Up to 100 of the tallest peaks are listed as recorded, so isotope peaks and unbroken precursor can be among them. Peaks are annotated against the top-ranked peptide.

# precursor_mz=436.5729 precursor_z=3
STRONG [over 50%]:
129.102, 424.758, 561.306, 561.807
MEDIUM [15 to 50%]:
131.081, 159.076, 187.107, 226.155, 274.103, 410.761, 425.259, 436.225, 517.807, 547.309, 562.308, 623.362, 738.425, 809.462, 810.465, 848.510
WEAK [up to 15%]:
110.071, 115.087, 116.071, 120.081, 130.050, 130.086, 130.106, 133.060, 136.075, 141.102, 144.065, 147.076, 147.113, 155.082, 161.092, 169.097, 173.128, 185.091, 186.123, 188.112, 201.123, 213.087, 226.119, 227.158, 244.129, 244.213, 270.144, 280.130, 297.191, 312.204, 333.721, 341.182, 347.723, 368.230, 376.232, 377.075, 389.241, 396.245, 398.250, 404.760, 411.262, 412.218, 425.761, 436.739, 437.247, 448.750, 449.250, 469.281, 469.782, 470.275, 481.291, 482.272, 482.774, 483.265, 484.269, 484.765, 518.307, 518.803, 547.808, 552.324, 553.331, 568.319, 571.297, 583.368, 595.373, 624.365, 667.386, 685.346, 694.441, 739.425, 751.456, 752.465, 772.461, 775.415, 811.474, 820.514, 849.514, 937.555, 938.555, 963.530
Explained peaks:
mz,ion
187.107,y2
244.129,y3
341.182,y4
412.218,y5
568.319,y6
667.386,y7
738.425,y8
809.462,y9
937.555,y10
469.281,y10²⁺
517.807,y11²⁺
159.076,b2
274.103,b3
448.750,b9²⁺
484.269,b10²⁺
561.306,b12²⁺
169.097,y2-H2O
226.119,y3-H2O
131.081,a2
155.082,internal PG
185.091,internal DP-CO
213.087,internal DP
226.155,internal PK
297.191,internal PKA
368.230,internal PKAA
398.250,internal AAVR
188.112,y2 M+1
227.158,internal PK M+1
449.250,b9²⁺ M+1
469.782,y10²⁺ M+1
518.307,y11²⁺ M+1
518.803,y11²⁺ M+2
561.807,b12²⁺ M+1
562.308,b12²⁺ M+2
739.425,y8 M+1
810.465,y9 M+1
811.474,y9 M+2
938.555,y10 M+1
First choice: SADPKAAVRAPGPA (confidence 0.99)
PTMs: none | Elemental formula: C56H94N18O18 | Error: -1.9 ppm | Bond coverage: 11 of 13

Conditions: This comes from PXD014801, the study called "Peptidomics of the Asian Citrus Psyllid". Sample from Diaphorina citri. The peptides were measured without protease digestion. Spectrometer: Orbitrap Fusion Lumos.